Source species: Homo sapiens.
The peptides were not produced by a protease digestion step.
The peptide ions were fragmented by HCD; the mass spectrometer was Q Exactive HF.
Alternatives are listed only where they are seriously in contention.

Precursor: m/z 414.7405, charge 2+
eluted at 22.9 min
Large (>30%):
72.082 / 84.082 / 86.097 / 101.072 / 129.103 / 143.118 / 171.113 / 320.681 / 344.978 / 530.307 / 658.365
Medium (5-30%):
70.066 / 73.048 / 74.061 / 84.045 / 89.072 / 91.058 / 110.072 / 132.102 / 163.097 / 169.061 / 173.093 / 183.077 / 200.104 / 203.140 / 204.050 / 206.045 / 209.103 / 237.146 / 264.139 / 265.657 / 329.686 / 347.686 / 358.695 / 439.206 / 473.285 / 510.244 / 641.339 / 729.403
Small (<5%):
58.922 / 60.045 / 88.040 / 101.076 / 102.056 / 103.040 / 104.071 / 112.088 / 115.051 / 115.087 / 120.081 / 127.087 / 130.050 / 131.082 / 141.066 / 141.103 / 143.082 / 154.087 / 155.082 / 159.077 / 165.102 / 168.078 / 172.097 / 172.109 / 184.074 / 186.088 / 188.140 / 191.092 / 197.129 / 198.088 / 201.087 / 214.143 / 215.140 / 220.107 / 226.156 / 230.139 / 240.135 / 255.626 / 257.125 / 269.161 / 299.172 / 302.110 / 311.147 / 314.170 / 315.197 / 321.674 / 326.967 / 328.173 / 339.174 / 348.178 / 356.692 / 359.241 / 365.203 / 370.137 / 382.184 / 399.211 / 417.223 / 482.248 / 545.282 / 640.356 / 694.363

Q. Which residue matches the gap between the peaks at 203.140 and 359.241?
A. The spacing comes out at 156.101. That corresponds to arginine (R), residue mass 156.101.

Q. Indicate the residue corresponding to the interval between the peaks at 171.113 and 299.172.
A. It works out to 128.059, which fits glutamine (Q) (residue mass 128.059).

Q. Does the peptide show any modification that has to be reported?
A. Modifications to report: none.

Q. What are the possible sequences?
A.
#1 VAQGGGRAL	0.99

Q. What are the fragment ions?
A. 132.102 [y1]; 203.140 [y2]; 359.241 [y3]; 473.285 [y5]; 237.146 [y5++]; 530.307 [y6]; 265.657 [y6++]; 658.365 [y7]; 329.686 [y7++]; 729.403 [y8]; 365.203 [y8++]; 171.113 [b2]; 299.172 [b3]; 641.339 [y7-NH3]; 356.692 [y8-NH3++]; 143.118 [a2]; 115.051 [internal-GG]; 172.109 [internal-AQ-CO]; 186.088 [internal-QG]; 200.104 [internal-AQ]; 257.125 [internal-AQG]; 328.173 [internal-GGGR]; 72.082 [immonium V]; 84.045 [immonium Q-NH3]; 86.097 [immonium L/I]; 101.072 [immonium Q]; 112.088 [immonium R-NH3]

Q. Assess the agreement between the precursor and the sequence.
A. That is an error of +6.1 ppm, since the calculated m/z is 414.7380.

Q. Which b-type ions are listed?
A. b2 and b3.